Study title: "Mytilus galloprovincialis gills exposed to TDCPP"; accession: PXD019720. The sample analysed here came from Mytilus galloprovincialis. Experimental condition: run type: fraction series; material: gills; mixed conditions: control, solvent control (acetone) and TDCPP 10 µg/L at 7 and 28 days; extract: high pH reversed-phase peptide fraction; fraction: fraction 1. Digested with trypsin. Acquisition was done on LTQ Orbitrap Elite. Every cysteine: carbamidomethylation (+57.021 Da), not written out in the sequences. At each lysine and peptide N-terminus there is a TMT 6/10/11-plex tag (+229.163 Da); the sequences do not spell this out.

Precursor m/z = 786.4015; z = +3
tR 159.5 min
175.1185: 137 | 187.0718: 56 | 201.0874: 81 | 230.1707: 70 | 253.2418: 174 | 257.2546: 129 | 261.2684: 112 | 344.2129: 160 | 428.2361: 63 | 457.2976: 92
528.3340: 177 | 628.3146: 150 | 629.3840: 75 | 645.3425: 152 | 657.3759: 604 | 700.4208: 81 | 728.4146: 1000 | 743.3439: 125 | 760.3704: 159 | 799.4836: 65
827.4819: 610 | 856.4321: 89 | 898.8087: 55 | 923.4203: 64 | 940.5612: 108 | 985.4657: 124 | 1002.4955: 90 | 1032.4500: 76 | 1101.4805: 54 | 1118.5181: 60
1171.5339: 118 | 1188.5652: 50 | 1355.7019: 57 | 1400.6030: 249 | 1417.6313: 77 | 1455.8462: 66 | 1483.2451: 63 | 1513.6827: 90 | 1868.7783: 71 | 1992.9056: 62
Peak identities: y1 at 175.1185; y6 at 645.3425; y7 at 760.3704; y9 at 1002.4955; y11 at 1188.5652; y13 at 1417.6313; b1 at 344.2129; b2 at 457.2976; b3 at 528.3340; b4 at 657.3759; b5 at 728.4146; b6 at 827.4819; b7 at 940.5612; b11 at 1355.7019; y4-17 at 428.2361; y6-17 at 628.3146; y7-17 at 743.3439; y8-17 at 856.4321; y9-17 at 985.4657; y11-17 at 1171.5339; y13-17 at 1400.6030; y14-17 at 1513.6827; a4 at 629.3840; a5 at 700.4208; a6 at 799.4836; internal DA at 187.0718; internal AE at 201.0874; intact tag at 230.1707
Top hit: NIAEAVINDADELDAEGGRR
Confidence: 0.99
PTMs: only the fixed ones
Formula: C94[13C]4H162N29[15N]O37
Theoretical neutral mass: 2356.1822 Da
Precursor mass error: +0.2 ppm
Explained intensity: 83%
Bonds covered: 12 of 19
Species: Mytilus galloprovincialis
Observed mass: 2356.183 Da